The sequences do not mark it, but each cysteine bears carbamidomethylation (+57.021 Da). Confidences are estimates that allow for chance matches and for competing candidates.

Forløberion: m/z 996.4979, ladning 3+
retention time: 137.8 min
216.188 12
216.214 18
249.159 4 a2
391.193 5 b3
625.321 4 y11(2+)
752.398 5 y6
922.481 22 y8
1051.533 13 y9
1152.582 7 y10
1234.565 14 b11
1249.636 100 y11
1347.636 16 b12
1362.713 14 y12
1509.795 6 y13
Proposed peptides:
1. YLNPPETTNFGIMFLPTEGLYSEVVR [90%]
Precursor error: -2.3 ppm
Matched intensity: 87%
Bond coverage: 10 of 25
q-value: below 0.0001
Neutral mass: 2986.472 Da

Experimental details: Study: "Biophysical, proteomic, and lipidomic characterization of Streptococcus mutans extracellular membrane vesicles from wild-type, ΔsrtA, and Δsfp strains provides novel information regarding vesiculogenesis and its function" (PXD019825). The sample originates from Streptococcus mutans serotype C. Sample details: material: cytoplasmic membrane; medium: Terleckyj defined medium; genotype: sfp deletion. Peptides were generated by digestion with trypsin. Run on Q Exactive HF.